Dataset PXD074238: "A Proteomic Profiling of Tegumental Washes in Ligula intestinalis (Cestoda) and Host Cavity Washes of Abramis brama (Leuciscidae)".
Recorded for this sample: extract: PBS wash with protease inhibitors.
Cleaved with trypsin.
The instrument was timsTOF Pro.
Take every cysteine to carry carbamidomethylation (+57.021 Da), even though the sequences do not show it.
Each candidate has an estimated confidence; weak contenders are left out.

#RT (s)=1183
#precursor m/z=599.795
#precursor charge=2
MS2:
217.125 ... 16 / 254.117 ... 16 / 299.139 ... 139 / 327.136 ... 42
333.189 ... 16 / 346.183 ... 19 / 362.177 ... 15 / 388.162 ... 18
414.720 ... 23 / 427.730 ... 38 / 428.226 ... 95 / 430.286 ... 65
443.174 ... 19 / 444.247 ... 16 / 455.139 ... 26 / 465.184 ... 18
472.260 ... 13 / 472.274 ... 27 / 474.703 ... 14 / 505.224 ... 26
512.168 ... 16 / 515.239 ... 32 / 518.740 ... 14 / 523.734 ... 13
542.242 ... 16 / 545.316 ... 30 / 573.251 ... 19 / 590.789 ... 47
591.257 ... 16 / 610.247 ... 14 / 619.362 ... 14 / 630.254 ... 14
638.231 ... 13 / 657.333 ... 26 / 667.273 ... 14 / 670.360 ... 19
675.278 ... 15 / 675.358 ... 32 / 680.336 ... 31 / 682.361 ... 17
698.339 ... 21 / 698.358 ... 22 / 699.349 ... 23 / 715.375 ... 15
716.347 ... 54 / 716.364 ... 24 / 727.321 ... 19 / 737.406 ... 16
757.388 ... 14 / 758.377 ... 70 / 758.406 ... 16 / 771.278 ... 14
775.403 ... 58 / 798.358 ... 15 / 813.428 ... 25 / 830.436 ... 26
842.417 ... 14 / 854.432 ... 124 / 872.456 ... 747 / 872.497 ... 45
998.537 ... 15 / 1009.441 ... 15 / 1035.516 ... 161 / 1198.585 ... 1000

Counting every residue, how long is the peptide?
Its length is 9 residues.

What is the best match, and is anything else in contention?
1. YYPTEDVRR [95%]

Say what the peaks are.
299.14 = a2, 327.14 = b2, 427.73 = y7-H2O^2, 430.29 = y3, 443.17 = internal PTED, 542.24 = internal PTEDV, 545.32 = y4, 590.79 = precursor-H2O^2, 657.33 = y5-NH3, 757.39 = y6-H2O, 758.38 = y6-NH3, 775.40 = y6, 872.46 = y7, 1035.52 = y8, 1198.59 = precursor

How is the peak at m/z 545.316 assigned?
m/z 545.316 is identified as y4, representing the last 4 residues (DVRR), charge 1+.

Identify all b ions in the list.
b2.

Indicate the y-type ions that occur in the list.
y3, y4, y6, y7 and y8.

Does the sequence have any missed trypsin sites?
1; cleavage was missed after R8.